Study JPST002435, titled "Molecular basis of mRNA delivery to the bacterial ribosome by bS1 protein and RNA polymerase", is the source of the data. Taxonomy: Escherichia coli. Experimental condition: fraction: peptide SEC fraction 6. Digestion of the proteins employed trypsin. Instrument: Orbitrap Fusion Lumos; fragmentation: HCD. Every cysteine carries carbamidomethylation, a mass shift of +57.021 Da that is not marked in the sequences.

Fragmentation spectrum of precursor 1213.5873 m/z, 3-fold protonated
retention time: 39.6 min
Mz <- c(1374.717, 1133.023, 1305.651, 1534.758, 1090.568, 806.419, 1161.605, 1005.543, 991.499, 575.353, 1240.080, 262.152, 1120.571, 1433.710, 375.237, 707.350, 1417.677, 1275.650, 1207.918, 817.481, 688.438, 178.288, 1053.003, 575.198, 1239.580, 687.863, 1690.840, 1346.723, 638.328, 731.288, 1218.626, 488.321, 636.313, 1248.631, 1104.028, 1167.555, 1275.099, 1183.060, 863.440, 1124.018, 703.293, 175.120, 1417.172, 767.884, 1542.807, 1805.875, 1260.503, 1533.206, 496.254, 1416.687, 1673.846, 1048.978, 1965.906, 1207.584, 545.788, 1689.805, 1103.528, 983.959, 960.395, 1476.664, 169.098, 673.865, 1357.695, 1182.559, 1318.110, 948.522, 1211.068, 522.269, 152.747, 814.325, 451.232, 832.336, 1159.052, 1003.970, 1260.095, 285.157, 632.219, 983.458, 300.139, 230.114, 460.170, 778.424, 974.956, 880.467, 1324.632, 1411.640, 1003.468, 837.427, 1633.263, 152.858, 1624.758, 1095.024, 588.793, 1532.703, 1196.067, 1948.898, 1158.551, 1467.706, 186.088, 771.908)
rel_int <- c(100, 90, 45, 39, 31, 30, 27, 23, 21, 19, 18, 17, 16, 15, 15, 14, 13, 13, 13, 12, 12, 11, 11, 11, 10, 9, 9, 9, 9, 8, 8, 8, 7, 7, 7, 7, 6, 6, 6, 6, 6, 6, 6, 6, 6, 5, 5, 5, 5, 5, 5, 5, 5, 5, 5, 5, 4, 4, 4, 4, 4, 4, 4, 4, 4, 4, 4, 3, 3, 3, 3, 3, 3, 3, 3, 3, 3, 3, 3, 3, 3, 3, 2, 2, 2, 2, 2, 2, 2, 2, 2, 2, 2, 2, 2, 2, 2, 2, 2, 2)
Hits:
#1 ALHEANAVGQVAGGVPAMCDGVTQGQDGMELSLLSR [99%]
Calculated mass: 3637.7287 Da | Precursor error: +3.1 ppm | Explained intensity: 92% | Bonds covered: 31 of 35 | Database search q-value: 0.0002 | Measured neutral mass: 3637.740 Da | Residues the ladder does not order: A1-E4, P16-A17
Annotation: 1374.717 b15, 1133.023 y21(2+), 1305.651 y12, 1534.758 y14, 1090.568 b11, 806.419 b8, 1161.605 b12, 1005.543 y9, 991.499 b10, 575.353 y5, 1240.080 y24(2+) M+1, 262.152 y2, 1120.571 y10, 1433.710 y13, 375.237 y3, 707.350 b7, 1417.677 y28(2+) M+1, 1275.650 b14, 1207.918 precursor-NH3(3+), 817.481 y7, 688.438 y6, 1053.003 b22(2+), 575.198 int PAMCD, 1239.580 y24(2+), 687.863 b15(2+), 1690.840 y16, 1346.723 a15, 638.328 b14(2+), 1218.626 b13, 488.321 y4, 636.313 b6, 1248.631 y11, 1104.028 b23(2+) M+1, 1167.555 b24(2+), 1275.099 y25(2+), 1183.060 y22(2+) M+1, 863.440 b9, 1124.018 y21-H2O(2+), 175.120 y1, 1417.172 y28(2+), 767.884 y14(2+), 1542.807 b17, 1805.875 y17, 1533.206 b31(2+) M+1, 496.254 b10(2+), 1416.687 y13-NH3, 1673.846 b18, 1048.978 y19(2+), 1965.906 y18, 1207.584 precursor-H2O(3+), 545.788 b11(2+), 1103.528 b23(2+), 983.959 y18(2+) M+1, 169.098 int PA, 1357.695 b15-NH3, 1182.559 y22(2+), 948.522 y8, 1211.068 y23(2+), 522.269 b5, 451.232 b4, 1159.052 b24-NH3(2+), 1003.970 b21(2+) M+1, 1260.095 b26(2+), 285.157 int NAV, 632.219 int PAMCDG, 983.458 y18(2+), 300.139 int PAM, 230.114 int TQ, 460.170 int PAMC, 778.424 a8, 974.956 b20(2+), 1324.632 y26(2+), 1411.640 b29(2+), 1003.468 b21(2+), 837.427 b18(2+), 1532.703 b31(2+), 1196.067 b25(2+), 1948.898 b20, 1158.551 b24-H2O(2+), 186.088 int AN, 771.908 b17(2+)